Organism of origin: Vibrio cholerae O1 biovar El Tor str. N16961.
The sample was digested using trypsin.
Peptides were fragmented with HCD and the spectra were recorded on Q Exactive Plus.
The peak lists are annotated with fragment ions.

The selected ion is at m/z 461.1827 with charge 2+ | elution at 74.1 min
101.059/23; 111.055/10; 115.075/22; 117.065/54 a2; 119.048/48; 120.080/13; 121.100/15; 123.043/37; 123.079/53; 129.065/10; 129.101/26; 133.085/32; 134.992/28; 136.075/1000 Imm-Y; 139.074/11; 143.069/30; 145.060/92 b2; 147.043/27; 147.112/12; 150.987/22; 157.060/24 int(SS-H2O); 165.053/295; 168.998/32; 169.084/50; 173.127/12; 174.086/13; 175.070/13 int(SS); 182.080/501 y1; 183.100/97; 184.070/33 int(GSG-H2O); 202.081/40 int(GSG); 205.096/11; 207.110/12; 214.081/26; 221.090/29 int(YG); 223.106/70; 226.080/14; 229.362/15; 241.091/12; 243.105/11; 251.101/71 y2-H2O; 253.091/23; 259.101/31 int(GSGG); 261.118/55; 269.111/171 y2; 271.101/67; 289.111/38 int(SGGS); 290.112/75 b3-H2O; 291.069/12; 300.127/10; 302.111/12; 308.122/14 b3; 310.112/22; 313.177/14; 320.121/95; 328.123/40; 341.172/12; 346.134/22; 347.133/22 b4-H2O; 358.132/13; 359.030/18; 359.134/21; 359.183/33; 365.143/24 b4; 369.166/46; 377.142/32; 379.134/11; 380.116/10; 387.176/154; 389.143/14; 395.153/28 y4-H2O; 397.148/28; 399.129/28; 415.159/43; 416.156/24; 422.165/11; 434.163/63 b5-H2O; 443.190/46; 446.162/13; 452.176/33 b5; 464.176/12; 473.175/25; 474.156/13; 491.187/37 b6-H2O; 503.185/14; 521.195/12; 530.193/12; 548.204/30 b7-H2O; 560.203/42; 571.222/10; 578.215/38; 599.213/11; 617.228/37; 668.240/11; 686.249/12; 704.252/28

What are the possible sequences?
GSYGSGGSSY [confident, 99%]

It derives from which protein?
Keratin, type II cytoskeletal 1 (KRT1, P04264, Homo sapiens), residues 550 to 559.